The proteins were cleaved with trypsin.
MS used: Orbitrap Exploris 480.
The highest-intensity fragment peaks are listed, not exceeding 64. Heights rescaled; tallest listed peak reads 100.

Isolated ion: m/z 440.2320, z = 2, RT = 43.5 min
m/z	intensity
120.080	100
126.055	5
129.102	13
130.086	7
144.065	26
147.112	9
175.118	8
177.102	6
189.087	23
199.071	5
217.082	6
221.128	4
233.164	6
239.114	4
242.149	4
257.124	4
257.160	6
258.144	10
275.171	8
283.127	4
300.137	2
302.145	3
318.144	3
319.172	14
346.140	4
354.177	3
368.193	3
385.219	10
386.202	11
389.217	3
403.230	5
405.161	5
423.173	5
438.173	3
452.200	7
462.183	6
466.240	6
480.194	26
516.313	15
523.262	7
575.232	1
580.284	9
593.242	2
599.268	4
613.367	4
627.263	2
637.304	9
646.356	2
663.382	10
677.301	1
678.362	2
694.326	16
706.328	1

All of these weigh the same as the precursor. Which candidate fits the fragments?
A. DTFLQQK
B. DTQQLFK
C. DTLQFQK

Answer: A
Per candidate, the matched b and y ions number 6 for A, 3 for B and 4 for C.

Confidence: firm
What each peak is: 120.08 [imm F], 129.10 [y1-18], 130.09 [y1-17], 147.11 [y1], 189.09 [a2], 199.07 [b2-18], 217.08 [b2], 242.15 [int(LQ)], 257.12 [int(QQ)], 257.16 [y2-18], 258.14 [y2-17], 275.17 [y2], 346.14 [b3-18], 385.22 [y3-18], 386.20 [y3-17], 389.22 [int(FLQ)], 403.23 [y3], 516.31 [y4], 646.36 [y5-17], 663.38 [y5]
Likely interfering peptide: HGGGGGGFGGGGFGSR/3 at m/z 440.87, with 175.12 [y1], 319.17 [y3], 423.17 [b6], 466.24 [y4], 480.19 [b7], 523.26 [y5], 580.28 [y6], 627.26 [b8], 637.30 [y7], 694.33 [y8]